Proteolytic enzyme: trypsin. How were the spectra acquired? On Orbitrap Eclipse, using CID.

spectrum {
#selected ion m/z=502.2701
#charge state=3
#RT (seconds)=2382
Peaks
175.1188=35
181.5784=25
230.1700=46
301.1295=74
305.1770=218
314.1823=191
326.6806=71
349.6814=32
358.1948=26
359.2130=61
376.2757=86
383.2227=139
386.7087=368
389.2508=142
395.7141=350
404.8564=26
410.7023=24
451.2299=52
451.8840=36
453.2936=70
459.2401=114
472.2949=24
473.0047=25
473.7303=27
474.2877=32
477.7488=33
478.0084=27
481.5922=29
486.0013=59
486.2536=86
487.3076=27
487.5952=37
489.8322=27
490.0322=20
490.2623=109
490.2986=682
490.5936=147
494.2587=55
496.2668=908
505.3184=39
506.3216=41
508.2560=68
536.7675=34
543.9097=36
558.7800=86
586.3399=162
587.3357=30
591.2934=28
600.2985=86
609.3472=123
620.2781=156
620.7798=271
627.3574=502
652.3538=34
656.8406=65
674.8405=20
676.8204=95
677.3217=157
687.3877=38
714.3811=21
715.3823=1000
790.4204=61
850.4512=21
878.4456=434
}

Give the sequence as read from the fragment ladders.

Precursor (3+) at m/z 502.2701: neutral mass 1503.788 Da.

The y ions, taken from the C-terminus, build up from water plus a proton (19.018):
y1 175.1188: +156.1010 = R
y3 389.2508: +214.1320 = possibly L/I + T (order not shown)
y4 490.2986: +101.0478 = T
y5 627.3574: +137.0588 = H
y6 790.4204: +163.0630 = Y
End of the y ladder to MH+: 714.38 = unidentified residues

The b series goes from the N-terminus, and its starting value is a proton (1.007):
b1 359.2130: +358.2057 = E with the terminal +229.16
b2 472.2949: +113.0819 = L/I
b3 586.3399: +114.0450 = N
b4 715.3823: +129.0424 = E
b5 878.4456: +163.0633 = Y

These steps get as far as [TMT6plex]-ELNEYHT[214.1320 Da]R, leaving the gaps open. Read L as L or I.

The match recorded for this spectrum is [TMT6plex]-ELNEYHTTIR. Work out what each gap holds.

- TI: calculated 214.132, observed 214.1320
Whole peptide: calculated 1503.788 Da, measured 1503.788.

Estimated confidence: 0.99
Fragment matches: 175.12 (y1+ +R); 389.25 (y3+ +TI); 490.30 (y4+ +T); 627.36 (y5+ +H); 314.18 (y5++); 790.42 (y6+ +Y); 395.71 (y6++); 359.21 (b1+ +[TMT6plex]-E); 472.29 (b2+ +L); 586.34 (b3+ +N); 715.38 (b4+ +E); 878.45 (b5+ +Y); 508.26 (b6++ +H); 558.78 (b7++ +T); 609.35 (y5-H2O+); 305.18 (y5-H2O++); 386.71 (y6-H2O++); 451.23 (y7-H2O++); 600.30 (b8-H2O++); 656.84 (b9-H2O++); 687.39 (a4+); 850.45 (a5+); 496.27 (prec-H2O+++); 301.13 (int(YH)); 230.17 (cleaved tag)